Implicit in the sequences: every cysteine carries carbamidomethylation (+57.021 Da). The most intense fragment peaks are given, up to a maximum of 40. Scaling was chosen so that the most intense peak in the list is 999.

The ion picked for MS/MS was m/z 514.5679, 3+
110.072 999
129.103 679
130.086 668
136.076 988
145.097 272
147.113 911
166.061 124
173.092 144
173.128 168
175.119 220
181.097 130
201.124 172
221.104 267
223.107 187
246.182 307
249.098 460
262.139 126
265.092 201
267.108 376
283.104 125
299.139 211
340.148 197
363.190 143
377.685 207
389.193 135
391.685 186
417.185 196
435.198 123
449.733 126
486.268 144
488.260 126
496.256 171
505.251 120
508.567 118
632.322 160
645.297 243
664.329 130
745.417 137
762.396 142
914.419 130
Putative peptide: EPAHVEHSYETDK (0.90)
Mods: none | Molecular formula: C66H96N18O25 | Calculated mass: 1540.6794 Da | Precursor error: +1.6 ppm | Matched intensity: 60% | Cleavages seen: 4 of 12 | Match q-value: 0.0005 | Source protein: Large ribosomal subunit protein uL18m (mrpl-18, P34378) | Protein positions: 138-150 | Protein's organism: Caenorhabditis elegans | Order not shown by the fragments: E1-H4, V5-E10
Assigned peaks: Imm-H at 110.072 | y1-H2O at 129.103 | y1-NH3 at 130.086 | Imm-Y at 136.076 | y1 at 147.113 | y3-H2O^2 at 173.092 | int. EH-H2O at 249.098 | y2 at 262.139 | int. EH at 267.108 | y3 at 363.190 | b7-H2O^2 at 391.685 | b4-H2O at 417.185 | b4 at 435.198 | precursor-H2O^3 at 508.567 | b6-H2O at 645.297

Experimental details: The study's record names Caenorhabditis elegans and Homo sapiens. Proteins were proteolysed with trypsin. The instrument was Q Exactive HF, and the fragmentation method was HCD.